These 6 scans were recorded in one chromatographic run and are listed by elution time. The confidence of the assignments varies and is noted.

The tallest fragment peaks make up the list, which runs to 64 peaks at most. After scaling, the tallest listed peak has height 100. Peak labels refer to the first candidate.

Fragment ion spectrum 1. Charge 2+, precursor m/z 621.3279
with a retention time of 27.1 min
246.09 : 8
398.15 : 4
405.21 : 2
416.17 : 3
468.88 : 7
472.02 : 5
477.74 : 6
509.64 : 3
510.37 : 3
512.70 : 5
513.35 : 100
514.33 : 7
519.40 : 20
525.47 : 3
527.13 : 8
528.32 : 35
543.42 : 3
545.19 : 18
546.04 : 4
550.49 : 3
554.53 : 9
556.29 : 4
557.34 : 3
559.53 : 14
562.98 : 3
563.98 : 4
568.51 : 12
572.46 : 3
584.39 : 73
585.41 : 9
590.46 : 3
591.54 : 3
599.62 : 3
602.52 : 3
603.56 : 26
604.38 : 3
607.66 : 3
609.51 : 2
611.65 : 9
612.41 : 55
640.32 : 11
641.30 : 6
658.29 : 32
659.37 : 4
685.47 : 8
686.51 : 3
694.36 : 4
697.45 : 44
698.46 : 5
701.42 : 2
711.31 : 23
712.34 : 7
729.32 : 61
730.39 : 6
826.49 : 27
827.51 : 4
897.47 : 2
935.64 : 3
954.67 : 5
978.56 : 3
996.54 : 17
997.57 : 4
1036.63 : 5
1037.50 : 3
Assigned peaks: 246.09 is y2 +AR, 513.35 is y5 +PAV, 584.39 is y6 +A, 697.45 is y7 +L, 826.49 is y8 +E, 954.67 is y9 +Q, 477.74 is y9++, 528.32 is y10++ +T, 416.17 is b4, 545.19 is b5 +E, 658.29 is b6 +L, 729.32 is b7 +A, 897.47 is b9 +PA, 996.54 is b10 +V, 519.40 is y10-H2O++, 398.15 is b4-H2O, 527.13 is b5-H2O, 640.32 is b6-H2O, 711.31 is b7-H2O, 978.56 is b10-H2O, 612.41 is precursor-H2O++, 514.33 is y5 iso1, 546.04 is b5 iso1, 585.41 is y6 iso1, 659.37 is b6 iso1, 698.46 is y7 iso1, 730.39 is b7 iso1, 827.51 is y8 iso1, 997.57 is b10 iso1
Suggested sequence: GETQELAPAVAR
Assignment confidence: near certain
Other contenders: none found
Theoretical neutral mass: 1240.6412 Da | Mass error: +0.1 ppm | Intensity explained: 77% | Bond coverage: 8 of 11 | Neutral mass: 1240.641 Da

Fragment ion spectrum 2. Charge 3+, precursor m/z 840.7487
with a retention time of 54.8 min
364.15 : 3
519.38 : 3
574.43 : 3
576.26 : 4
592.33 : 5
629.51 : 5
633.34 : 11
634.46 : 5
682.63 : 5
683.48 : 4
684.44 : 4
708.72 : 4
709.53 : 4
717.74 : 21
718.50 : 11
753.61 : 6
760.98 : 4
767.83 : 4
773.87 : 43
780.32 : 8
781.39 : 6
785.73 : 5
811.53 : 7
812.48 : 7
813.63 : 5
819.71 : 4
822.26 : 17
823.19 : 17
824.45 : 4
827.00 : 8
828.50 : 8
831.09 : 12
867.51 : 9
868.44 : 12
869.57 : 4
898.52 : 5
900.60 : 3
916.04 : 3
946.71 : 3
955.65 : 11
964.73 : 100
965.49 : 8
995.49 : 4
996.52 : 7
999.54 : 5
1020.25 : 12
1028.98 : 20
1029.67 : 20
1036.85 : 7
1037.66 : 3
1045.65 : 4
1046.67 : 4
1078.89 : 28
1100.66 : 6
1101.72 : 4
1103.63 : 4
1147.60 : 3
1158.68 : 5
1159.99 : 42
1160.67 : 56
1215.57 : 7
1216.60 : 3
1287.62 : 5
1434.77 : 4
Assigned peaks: 519.38 is y5, 898.52 is y8 +SEY, 999.54 is y9 +T, 1100.66 is y10 +T, 1215.57 is y11 +N[+0.9840], 916.04 is y16++, 964.73 is y17++ +P, 1028.98 is y18++ +E, 1078.89 is y19++ +V, 1159.99 is y20++ +Y, 773.87 is y20+++, 364.15 is b3 +TVY, 592.33 is b5 +VE, 760.98 is b13++, 955.65 is y17-H2O++, 1020.25 is y18-H2O++, 1101.72 is y10 iso1, 1216.60 is y11 iso1
Suggested sequence: TVYVEPFINKIN[+0.9840]TTSEYAEGSR selected as M+1
Assignment confidence: likely
Other contenders: TVYVEPFIN[+0.9840]KINTTSEYAEGSR selected as M+1, long shot
Neutral mass: 2519.224 Da (M+1 peak)

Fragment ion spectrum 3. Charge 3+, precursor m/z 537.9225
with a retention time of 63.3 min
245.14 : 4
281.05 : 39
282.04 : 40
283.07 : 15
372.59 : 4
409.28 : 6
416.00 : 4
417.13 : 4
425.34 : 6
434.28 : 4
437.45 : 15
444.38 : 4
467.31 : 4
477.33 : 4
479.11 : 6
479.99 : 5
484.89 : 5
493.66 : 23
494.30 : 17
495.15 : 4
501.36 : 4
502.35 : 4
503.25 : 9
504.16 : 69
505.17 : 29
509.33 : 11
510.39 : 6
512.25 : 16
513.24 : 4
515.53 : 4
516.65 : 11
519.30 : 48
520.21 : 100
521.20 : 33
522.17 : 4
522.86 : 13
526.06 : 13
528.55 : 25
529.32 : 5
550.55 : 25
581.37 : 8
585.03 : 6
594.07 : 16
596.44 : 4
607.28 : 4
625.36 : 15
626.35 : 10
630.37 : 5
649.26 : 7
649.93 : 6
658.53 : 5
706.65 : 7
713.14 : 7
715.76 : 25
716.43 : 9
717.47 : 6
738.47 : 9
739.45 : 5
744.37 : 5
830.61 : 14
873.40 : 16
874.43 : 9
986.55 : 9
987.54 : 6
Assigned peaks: 512.25 is y4, 625.36 is y5 +L, 738.47 is y6 +I, 434.28 is b4, 581.37 is b5 +F, 744.37 is b6 +Y, 873.40 is b7 +E, 437.45 is b7++, 986.55 is b8 +I, 493.66 is b8++, 550.55 is b9++ +L, 594.07 is b10++ +S, 658.53 is b11++ +E, 715.76 is b12++ +N, 607.28 is y5-H2O, 513.24 is y4 iso1, 739.45 is y6 iso1, 874.43 is b7 iso1, 987.54 is b8 iso1
Suggested sequence: HPQAFYEILSENY selected as M+1
Assignment confidence: near certain
Other contenders: none found
Theoretical neutral mass: 1609.7413 Da | Intensity explained: 25% | Bond coverage: 9 of 12 | Neutral mass: 1610.746 Da (M+1 peak)

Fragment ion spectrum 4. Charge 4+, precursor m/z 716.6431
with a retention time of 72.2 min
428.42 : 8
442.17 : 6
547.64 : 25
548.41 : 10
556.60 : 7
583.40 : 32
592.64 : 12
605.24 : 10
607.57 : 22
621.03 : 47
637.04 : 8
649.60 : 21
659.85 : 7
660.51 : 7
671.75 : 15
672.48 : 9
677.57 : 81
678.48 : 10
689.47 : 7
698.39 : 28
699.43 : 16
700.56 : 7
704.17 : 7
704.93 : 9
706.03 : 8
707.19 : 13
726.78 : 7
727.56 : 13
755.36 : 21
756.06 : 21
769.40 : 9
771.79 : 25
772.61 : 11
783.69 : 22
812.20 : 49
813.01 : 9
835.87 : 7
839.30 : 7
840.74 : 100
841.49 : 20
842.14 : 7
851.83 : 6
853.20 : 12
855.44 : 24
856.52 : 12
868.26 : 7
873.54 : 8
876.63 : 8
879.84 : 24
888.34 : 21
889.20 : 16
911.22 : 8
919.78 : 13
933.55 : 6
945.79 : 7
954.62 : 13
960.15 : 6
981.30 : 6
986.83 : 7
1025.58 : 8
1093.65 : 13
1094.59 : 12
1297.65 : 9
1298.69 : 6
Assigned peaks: 672.48 is y6, 769.40 is y7 +P, 1093.65 is y11, 677.57 is y13++ +IM[+15.9949], 726.78 is y14++ +V, 783.69 is y15++ +L, 840.74 is y17++ +GG, 919.78 is y19++ +SA, 879.84 is y27+++, 855.44 is b8, 954.62 is b9 +V, 1025.58 is b10 +A, 1297.65 is b14, 649.60 is b14++, 755.36 is b16++ +LV, 621.03 is y12++ or b13++, 812.20 is y16++ or b17++, 856.52 is b8 iso1, 1298.69 is b14 iso1
Suggested sequence: LLIGDDEVVASAGGLVIM[+15.9949]PAGVPHAVFAK selected as M+1
Assignment confidence: near certain
Other contenders: none found
Theoretical neutral mass: 2861.5361 Da | Intensity explained: 48% | Bond coverage: 11 of 28 | Neutral mass: 2862.543 Da (M+1 peak)

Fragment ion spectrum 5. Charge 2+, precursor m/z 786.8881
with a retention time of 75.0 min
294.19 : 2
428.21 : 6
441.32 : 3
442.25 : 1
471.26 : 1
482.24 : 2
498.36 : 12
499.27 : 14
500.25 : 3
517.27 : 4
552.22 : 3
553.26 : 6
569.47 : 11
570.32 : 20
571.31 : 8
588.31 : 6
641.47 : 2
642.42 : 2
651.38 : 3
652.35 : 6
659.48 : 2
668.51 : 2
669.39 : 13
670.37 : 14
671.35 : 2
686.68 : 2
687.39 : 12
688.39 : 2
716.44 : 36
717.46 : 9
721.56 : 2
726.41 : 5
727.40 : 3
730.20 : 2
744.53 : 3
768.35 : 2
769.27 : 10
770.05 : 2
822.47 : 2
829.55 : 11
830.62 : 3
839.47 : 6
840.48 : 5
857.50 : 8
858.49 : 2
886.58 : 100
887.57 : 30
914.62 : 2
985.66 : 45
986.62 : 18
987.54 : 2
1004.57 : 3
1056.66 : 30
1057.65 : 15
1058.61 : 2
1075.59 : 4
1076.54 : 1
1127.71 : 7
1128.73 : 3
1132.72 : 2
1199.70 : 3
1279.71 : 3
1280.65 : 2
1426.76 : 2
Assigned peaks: 294.19 is y2 +FK, 441.32 is y3 +F, 498.36 is y4 +G, 569.47 is y5 +A, 716.44 is y6 +F, 829.55 is y7 +I, 886.58 is y8 +G, 985.66 is y9 +V, 1056.66 is y10 +A, 1127.71 is y11 +A, 517.27 is b5, 588.31 is b6 +A, 687.39 is b7 +V, 744.53 is b8 +G, 857.50 is b9 +I, 1004.57 is b10 +F, 1075.59 is b11 +A, 1132.72 is b12 +G, 1279.71 is b13 +F, 428.21 is b4-H2O, 499.27 is b5-H2O, 570.32 is b6-H2O, 669.39 is b7-H2O, 670.37 is b7-NH3, 726.41 is b8-H2O, 839.47 is b9-H2O, 671.35 is b7-NH3 iso1, 688.39 is b7 iso1, 717.46 is y6 iso1, 830.62 is y7 iso1, 858.49 is b9 iso1, 887.57 is y8 iso1, 986.62 is y9 iso1, 1057.65 is y10 iso1, 1076.54 is b11 iso1, 1128.73 is y11 iso1, 1280.65 is b13 iso1
Suggested sequence: ESN[+0.9840]NAAVGIFAGFFK
Assignment confidence: toss-up
Other contenders: ESNN[+0.9840]AAVGIFAGFFK, long shot
The site of the modification is ambiguous.
Neutral mass: 1571.762 Da

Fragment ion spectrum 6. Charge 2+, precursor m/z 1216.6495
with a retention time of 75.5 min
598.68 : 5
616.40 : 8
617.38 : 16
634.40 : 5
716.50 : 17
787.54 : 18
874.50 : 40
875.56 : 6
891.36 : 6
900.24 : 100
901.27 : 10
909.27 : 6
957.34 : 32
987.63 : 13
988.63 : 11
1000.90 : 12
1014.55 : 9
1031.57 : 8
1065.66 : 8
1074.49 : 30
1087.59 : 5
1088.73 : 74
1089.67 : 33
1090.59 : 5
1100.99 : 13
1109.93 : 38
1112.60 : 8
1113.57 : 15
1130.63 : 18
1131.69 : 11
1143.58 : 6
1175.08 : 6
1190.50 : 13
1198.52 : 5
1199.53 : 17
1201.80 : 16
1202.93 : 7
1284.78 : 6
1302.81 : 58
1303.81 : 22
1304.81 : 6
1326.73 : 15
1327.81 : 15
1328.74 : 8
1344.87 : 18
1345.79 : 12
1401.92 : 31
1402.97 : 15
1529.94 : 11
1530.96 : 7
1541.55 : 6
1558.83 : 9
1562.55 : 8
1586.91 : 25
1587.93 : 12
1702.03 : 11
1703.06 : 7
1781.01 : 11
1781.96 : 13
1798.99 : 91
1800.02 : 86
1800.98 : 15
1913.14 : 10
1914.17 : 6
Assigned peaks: 716.50 is y6, 787.54 is y7 +A, 874.50 is y8 +S, 987.63 is y9 +L, 1088.73 is y10 +T, 1201.80 is y11 +I, 1302.81 is y12 +T, 1401.92 is y13 +V, 1529.94 is y14 +Q, 1586.91 is y15 +G, 1702.03 is y16 +N[+0.9840], 1798.99 is y17 +P, 900.24 is y17++, 1913.14 is y18 +N, 957.34 is y18++, 1000.90 is y19++ +S, 1109.93 is y21++ +AF, 634.40 is b6, 1031.57 is b10, 1130.63 is b11 +V, 1344.87 is b13 +TI, 1558.83 is b15 +TL, 1284.78 is y12-H2O, 1781.01 is y17-H2O, 616.40 is b6-H2O, 1014.55 is b10-NH3, 1112.60 is b11-H2O, 1113.57 is b11-NH3, 1326.73 is b13-H2O, 617.38 is y5 or b6-NH3, 1089.67 is y10 iso1, 1131.69 is b11 iso1, 1202.93 is y11 iso1, 1303.81 is y12 iso1, 1327.81 is b13-H2O iso1, 1345.79 is b13 iso1, 1402.97 is y13 iso1, 1587.93 is y15 iso1, 1703.06 is y16 iso1, 1781.96 is y17-H2O iso1, 1800.02 is y17 iso1, 1914.17 is y18 iso1
Suggested sequence: TIAFSNPN[+0.9840]GQVTITLSAVEDLIK
Assignment confidence: very likely
Other contenders: none found
Theoretical neutral mass: 2431.2846 Da | Mass error: -0.1 ppm | Intensity explained: 83% | Bond coverage: 15 of 22 | Neutral mass: 2431.284 Da

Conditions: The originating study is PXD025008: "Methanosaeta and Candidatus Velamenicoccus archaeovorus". Sample conditions: run type: fraction series; organism: Methanosaeta and Candidatus Velamenicoccus archaeovorus (enrichment culture); material: cells; medium: methanogenic medium with limonene as carbon source; extract: 10 000 S pellet (10kS cells); fraction: gel slice 10. Digest: trypsin. Measured on LTQ Orbitrap Velos (CID). Fragment m/z values are accurate only to about 0.5.